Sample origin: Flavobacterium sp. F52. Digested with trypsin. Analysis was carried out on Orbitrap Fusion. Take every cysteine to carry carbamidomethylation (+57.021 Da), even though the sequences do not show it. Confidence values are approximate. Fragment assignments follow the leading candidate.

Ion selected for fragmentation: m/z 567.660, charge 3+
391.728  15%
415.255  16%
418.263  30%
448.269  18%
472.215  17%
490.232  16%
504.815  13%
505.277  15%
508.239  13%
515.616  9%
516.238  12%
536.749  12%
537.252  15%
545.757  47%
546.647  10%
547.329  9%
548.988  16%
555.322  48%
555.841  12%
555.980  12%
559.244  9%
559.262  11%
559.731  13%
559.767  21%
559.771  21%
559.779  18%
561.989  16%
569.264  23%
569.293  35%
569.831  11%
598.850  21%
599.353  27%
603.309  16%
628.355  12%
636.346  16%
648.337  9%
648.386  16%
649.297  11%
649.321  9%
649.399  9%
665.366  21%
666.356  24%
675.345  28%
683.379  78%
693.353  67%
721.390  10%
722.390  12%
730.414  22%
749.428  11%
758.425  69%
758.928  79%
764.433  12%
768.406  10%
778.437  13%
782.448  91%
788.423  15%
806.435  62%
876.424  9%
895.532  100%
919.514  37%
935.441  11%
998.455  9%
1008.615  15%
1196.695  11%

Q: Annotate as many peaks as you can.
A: 418.263 = y4, 555.322 = y5, 683.379 = y6, 782.448 = y7, 391.728 = y7^2+, 895.532 = y8, 448.269 = y8^2+, 1008.615 = y9, 504.815 = y9^2+, 1196.695 = y11, 598.850 = y11^2+, 648.386 = y12^2+, 758.425 = y14^2+, 505.277 = b5, 693.353 = b7, 806.435 = b8, 919.514 = b9, 721.390 = b14^2+, 665.366 = y6-18, 666.356 = y6-17, 764.433 = y7-18, 749.428 = y14-18^2+, 675.345 = b7-18, 788.423 = b8-18, 778.437 = a8, 561.989 = precursor-17^3+, 415.255 = internal STIL, 599.353 = y11^2+ M+1, 758.928 = y14^2+ M+1

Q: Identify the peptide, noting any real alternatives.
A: GKGYVSTILVQHGTLK (prob. 99%)

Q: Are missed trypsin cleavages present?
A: Yes: after K2 (1 in all).

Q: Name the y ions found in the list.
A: y4, y5, y6, y7, y8, y9, y11, y12 and y14.

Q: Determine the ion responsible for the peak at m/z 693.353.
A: The peak at m/z 693.353 is b7: the first 7 residues (GKGYVST), charge 1+.

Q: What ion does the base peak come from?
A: m/z 895.532 represents y8, namely the last 8 residues (LVQHGTLK), charge 1+.